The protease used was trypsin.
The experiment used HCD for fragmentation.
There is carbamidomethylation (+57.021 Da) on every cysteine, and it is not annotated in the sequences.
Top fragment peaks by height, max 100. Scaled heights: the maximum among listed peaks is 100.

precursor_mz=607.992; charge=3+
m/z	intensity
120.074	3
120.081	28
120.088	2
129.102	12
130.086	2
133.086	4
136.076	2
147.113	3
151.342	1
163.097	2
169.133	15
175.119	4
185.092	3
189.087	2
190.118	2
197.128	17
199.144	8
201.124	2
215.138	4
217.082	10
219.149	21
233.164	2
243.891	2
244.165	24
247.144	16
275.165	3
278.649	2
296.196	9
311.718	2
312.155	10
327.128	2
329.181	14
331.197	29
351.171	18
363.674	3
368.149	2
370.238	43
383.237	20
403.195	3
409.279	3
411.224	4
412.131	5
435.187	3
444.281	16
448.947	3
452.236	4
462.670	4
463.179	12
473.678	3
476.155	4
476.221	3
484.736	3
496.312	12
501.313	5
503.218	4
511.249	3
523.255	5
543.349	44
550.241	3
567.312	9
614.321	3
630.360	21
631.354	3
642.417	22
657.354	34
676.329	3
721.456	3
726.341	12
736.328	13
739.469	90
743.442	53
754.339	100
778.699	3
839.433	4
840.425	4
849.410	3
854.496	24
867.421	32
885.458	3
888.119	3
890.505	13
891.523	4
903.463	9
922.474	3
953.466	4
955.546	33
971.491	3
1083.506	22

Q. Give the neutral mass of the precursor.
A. Using (m/z − 1.00728) × 3, the mass is 1820.954 Da.

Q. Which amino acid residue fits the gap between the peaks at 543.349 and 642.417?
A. The gap equals 99.068 and corresponds to valine (V), which has a residue mass of 99.068.

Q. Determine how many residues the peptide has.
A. Its length is 16 residues.

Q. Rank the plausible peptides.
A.
1. KYEQ(+0.98)GFITDPVVLSPK 0.99

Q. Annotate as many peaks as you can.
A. b6 = 754.339; y7 = 739.469; y5 = 543.349; y7 2+ = 370.238; y9 = 955.546; b7 = 867.421; y3 = 331.197; immonium F = 120.081; y2 = 244.165; y8 = 854.496; y6 = 642.417; b9 = 1083.506; int(PV) = 197.128; y4 = 444.281; int(PV-CO) = 169.133; b6-H2O = 736.328; y1-H2O = 129.102; a6 = 726.341; int(EQ(+0.98)GF) = 463.179; int(PVVLS) = 496.312; int(DPV) = 312.155; int(TD) = 217.082; int(PVV) = 296.196; int(VV) = 199.144; int(DPVV) = 411.224; a7 = 839.433; int(IT) = 215.138; b7-H2O = 849.410; y1 = 147.113; y7-H2O = 721.456; b8 2+ = 484.736; b8-NH3 2+ = 476.221; int(PVVL) = 409.279; b3-H2O = 403.195; int(SP) = 185.092; int(TD-CO) = 189.087; int(LS) = 201.124; y1-NH3 = 130.086; immonium Y = 136.076